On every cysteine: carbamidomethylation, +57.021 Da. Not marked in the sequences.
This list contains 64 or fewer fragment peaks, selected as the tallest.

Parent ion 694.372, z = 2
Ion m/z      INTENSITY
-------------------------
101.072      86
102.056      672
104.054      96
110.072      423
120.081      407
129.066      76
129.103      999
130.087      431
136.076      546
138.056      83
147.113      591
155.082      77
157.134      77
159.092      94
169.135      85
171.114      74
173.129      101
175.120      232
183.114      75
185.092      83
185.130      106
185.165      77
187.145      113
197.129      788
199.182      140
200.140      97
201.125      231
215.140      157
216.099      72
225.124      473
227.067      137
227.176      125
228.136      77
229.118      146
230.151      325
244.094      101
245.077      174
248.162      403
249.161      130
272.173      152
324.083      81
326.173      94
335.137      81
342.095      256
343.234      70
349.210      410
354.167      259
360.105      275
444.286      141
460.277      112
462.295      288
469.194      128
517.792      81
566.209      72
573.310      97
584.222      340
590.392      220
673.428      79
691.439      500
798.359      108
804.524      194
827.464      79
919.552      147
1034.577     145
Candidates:
1. (-17.03)-QLEDDITKLTTK | 0.99
Mods: cyclisation to pyroglutamate on the N-terminus
Molecular formula: C60H102N14O23
Theoretical neutral mass: 1386.7242 Da
Backbone bonds with an ion: 10 of 11
Stretches of unproven order: Q1-L2
Ions assigned:
147.113  y1
248.162  y2
349.210  y3
462.295  y4
590.392  y5
691.439  y6
804.524  y7
919.552  y8
460.277  y8^2
1034.577  y9
517.792  y9^2
225.124  b2
354.167  b3
469.194  b4
584.222  b5
798.359  b7
129.103  y1-H2O
130.087  y1-NH3
230.151  y2-H2O
444.286  y4-H2O
673.428  y6-H2O
573.310  y10-H2O^2
566.209  b5-H2O
197.129  a2
326.173  a3
187.145  int. IT-CO
201.125  int. DI-CO
215.140  int. IT
227.067  int. ED-H2O
229.118  int. DI
245.077  int. ED
342.095  int. EDD-H2O
343.234  int. ITK
360.105  int. EDD
101.072  imm(Q)
102.056  imm(E)

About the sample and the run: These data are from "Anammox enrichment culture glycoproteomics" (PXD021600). Organisms in this study: Candidatus Kuenenia stuttgartensis and Candidatus Brocadia sapporoensis. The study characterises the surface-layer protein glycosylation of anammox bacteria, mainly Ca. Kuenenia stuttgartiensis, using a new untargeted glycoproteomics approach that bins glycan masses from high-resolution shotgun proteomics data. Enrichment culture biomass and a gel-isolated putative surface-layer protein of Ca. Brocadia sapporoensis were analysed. Experimental condition: material: enrichment culture biomass. Protease used: trypsin. Run on Q Exactive, fragmented with HCD.